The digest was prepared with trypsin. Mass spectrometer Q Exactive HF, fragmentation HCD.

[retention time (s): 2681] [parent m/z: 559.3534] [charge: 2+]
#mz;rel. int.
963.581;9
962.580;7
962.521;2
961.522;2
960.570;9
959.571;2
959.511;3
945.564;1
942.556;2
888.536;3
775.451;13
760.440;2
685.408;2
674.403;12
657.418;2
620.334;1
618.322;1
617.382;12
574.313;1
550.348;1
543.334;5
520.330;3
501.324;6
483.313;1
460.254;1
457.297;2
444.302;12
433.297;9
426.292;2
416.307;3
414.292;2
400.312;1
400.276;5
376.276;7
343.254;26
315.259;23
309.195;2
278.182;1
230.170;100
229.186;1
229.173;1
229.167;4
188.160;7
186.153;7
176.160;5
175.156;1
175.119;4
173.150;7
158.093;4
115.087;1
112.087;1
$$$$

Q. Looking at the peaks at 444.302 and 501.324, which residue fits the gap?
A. Here the gap is 57.022, a match for glycine (G) with its residue mass of 57.021.

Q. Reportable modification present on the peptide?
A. Yes. Modification(s): a TMT 6/10/11-plex tag on the N-terminus and a TMT 6/10/11-plex tag on K7.

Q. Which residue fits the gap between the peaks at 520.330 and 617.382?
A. The two peaks differ by 97.052; this matches proline (P), residue mass 97.053.

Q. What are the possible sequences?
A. (tmt)-LTGPSGK(tmt) [near certain, 99%]

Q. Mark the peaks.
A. 230.170 -> cleaved tag; 343.254 -> b(1); 315.259 -> a(1); 775.451 -> y(6); 617.382 -> y(4); 444.302 -> b(2); 674.403 -> y(5); 433.297 -> y(2); 376.276 -> y(1); 501.324 -> b(3); 416.307 -> a(2); 520.330 -> y(3); 657.418 -> a(5); 685.408 -> b(5); 309.195 -> y(4)++; 426.292 -> b(2)-H2O; 483.313 -> b(3)-H2O; 550.348 -> p-H2O++